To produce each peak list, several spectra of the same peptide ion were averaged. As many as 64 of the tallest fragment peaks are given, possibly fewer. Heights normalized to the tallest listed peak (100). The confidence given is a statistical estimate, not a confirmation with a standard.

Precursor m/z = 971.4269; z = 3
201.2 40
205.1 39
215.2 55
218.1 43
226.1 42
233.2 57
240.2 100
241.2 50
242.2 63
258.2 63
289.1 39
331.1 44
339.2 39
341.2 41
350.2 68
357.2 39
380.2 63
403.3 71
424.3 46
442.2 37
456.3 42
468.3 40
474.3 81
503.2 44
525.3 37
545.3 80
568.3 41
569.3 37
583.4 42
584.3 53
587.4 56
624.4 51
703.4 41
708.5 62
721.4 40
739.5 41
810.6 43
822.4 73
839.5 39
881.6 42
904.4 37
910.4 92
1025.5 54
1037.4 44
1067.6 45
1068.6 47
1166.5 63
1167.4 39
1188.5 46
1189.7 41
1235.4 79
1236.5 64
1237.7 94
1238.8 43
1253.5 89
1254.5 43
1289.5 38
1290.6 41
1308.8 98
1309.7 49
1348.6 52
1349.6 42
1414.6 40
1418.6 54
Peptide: DAYSFHTSQESL[Label:13C(6)]QETYDAMYAAYSK - fairly high, 90%
Modifications: a heavy SILAC label on L12
Formula: C122[13C]6H180N30O46S
Monoisotopic mass: 2911.2590 Da
Bond coverage: 9 of 24
From protein: Proline--tRNA ligase (proS, P16659)
Peak annotations:
201.2 40 ?
205.1 39 ?
215.2 55 ?
218.1 43 ?
226.1 42 ?
233.2 57 ?
240.2 100 ?
241.2 50 ?
242.2 63 ?
258.2 63 ?
289.1 39 ?
331.1 44 ?
339.2 39 ?
341.2 41 ?
350.2 68 b(3)
357.2 39 ?
380.2 63 ?
403.3 71 ?
424.3 46 ?
442.2 37 ?
456.3 42 ?
468.3 40 y(4)
474.3 81 ?
503.2 44 ?
525.3 37 ?
545.3 80 ?
568.3 41 ?
569.3 37 ?
583.4 42 ?
584.3 53 b(5)
587.4 56 ?
624.4 51 ?
703.4 41 ?
708.5 62 ?
721.4 40 b(6)
739.5 41 ?
810.6 43 ?
822.4 73 b(7)
839.5 39 ?
881.6 42 ?
904.4 37 y(8)
910.4 92 ?
1025.5 54 ?
1037.4 44 b(9)
1067.6 45 ?
1068.6 47 ?
1166.5 63 b(10)
1167.4 39 b(10) isotope
1188.5 46 ?
1189.7 41 ?
1235.4 79 ?
1236.5 64 ?
1237.7 94 ?
1238.8 43 ?
1253.5 89 b(11)
1254.5 43 b(11) isotope
1289.5 38 ?
1290.6 41 ?
1308.8 98 ?
1309.7 49 ?
1348.6 52 ?
1349.6 42 ?
1414.6 40 ?
1418.6 54 ?

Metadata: Sample organism: Escherichia coli. Fragmentation | HCD. Fragment tolerance: 0.5 m/z.